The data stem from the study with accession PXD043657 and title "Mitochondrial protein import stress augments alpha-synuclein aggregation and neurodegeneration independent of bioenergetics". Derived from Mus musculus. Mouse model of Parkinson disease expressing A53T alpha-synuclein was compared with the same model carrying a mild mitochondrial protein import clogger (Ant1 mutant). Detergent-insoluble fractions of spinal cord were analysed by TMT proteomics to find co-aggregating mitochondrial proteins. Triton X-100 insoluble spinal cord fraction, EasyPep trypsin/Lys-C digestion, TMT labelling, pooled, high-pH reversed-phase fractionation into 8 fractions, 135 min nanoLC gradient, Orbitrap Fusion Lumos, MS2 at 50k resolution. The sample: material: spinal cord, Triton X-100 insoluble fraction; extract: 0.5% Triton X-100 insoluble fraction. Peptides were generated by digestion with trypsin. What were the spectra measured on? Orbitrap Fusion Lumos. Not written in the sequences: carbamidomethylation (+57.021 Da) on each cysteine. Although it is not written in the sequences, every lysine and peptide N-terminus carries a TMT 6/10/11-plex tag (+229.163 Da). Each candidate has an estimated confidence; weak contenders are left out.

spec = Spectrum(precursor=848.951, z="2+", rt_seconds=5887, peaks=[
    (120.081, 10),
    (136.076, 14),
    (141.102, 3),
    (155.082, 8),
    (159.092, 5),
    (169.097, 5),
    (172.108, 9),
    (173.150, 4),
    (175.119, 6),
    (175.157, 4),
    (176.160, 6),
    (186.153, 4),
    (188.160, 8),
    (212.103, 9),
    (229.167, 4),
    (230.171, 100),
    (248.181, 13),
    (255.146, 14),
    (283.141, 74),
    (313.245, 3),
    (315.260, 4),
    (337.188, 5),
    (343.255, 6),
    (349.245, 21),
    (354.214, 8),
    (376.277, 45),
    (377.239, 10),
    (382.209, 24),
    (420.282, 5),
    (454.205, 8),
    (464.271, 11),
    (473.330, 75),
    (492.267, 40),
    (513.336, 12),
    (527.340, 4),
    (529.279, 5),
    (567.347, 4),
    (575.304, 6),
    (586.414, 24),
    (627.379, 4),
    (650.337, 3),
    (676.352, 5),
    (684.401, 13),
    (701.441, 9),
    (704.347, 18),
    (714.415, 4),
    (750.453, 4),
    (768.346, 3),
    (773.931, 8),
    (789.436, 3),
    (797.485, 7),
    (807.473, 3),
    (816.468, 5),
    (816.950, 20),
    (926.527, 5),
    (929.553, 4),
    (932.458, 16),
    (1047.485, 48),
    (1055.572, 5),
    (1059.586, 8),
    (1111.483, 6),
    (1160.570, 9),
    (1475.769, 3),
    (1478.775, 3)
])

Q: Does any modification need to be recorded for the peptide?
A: Yes. Mods: oxidation on M3.

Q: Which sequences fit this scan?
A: FDM(ox)ELDDLPK
Conf.: 99%
Not ruled out: none found

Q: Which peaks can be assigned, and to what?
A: 376.28 -> y1 | 473.33 -> y2 | 586.41 -> y3 | 701.44 -> y4 | 816.47 -> y5 | 929.55 -> y6 | 377.24 -> b1 | 492.27 -> b2 | 768.35 -> b4 | 1111.48 -> b7 | 575.30 -> b3-CH4SO | 704.35 -> b4-CH4SO | 932.46 -> b6-CH4SO | 1047.49 -> b7-CH4SO | 1160.57 -> b8-CH4SO | 349.25 -> a1 | 464.27 -> a2 | 816.95 -> precursor-CH4SO^2+ | 120.08 -> Imm-F | 230.17 -> cleaved tag